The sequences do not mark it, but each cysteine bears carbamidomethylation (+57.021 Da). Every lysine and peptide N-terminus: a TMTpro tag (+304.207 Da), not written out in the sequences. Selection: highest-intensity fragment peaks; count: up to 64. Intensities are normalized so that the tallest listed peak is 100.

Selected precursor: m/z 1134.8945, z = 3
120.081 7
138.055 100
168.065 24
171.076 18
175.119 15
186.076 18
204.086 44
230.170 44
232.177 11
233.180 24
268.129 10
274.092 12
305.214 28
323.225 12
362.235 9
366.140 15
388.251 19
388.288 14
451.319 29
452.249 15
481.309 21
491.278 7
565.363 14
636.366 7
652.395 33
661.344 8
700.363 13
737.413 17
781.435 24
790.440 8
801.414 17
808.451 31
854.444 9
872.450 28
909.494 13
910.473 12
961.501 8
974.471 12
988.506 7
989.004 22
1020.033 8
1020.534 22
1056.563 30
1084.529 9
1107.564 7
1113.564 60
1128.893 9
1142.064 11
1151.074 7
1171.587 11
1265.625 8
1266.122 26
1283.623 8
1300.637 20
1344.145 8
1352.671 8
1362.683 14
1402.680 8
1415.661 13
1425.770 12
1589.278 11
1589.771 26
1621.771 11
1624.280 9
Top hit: M[+15.9949]FTTAPDQVDKEDEDFQESNK
Chance of being right: 99%
Formula: C128[13C]21H231N29[15N]6O52S | Monoisotopic mass: 3401.6755 Da | Precursor error: -4.1 ppm | Backbone bonds with an ion: 16 of 20 | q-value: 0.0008 | Protein match: Ceruloplasmin (CP, P00450) | Residues: 599-619 | Protein's organism: Homo sapiens | Residues the ladder does not order: P6-D7, Q8-D10, K11-E12
Labelled peaks:
120.081 7 immonium F
138.055 100 unassigned
168.065 24 unassigned
171.076 18 unassigned
175.119 15 unassigned
186.076 18 unassigned
204.086 44 unassigned
230.170 44 unassigned
232.177 11 unassigned
233.180 24 unassigned
268.129 10 unassigned
274.092 12 unassigned
305.214 28 intact tag
323.225 12 unassigned
362.235 9 unassigned
366.140 15 unassigned
388.251 19 unassigned
388.288 14 unassigned
451.319 29 y1
452.249 15 b1
481.309 21 unassigned
491.278 7 unassigned
565.363 14 y2
636.366 7 b3-CH4SO
652.395 33 y3
661.344 8 unassigned
700.363 13 b3
737.413 17 b4-CH4SO
781.435 24 y4
790.440 8 unassigned
801.414 17 b4
808.451 31 b5-CH4SO
854.444 9 b5-H2O
872.450 28 b5
909.494 13 y5
910.473 12 unassigned
961.501 8 unassigned
974.471 12 unassigned
988.506 7 unassigned
989.004 22 y11^2+
1020.033 8 unassigned
1020.534 22 b7-CH4SO
1056.563 30 y6
1084.529 9 b7
1107.564 7 unassigned
1113.564 60 p-CH4SO^3+
1128.893 9 p-H2O^3+
1142.064 11 unassigned
1151.074 7 y14-H2O^2+
1171.587 11 y7
1265.625 8 unassigned
1266.122 26 y16^2+
1283.623 8 unassigned
1300.637 20 y8
1344.145 8 unassigned
1352.671 8 unassigned
1362.683 14 b10-CH4SO
1402.680 8 y19^2+
1415.661 13 y9
1425.770 12 unassigned
1589.278 11 unassigned
1589.771 26 unassigned
1621.771 11 unassigned
1624.280 9 unassigned

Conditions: The material is from Homo sapiens. Digestion: trypsin. The measurements used Orbitrap Exploris 480 as the mass spectrometer and HCD for fragmentation.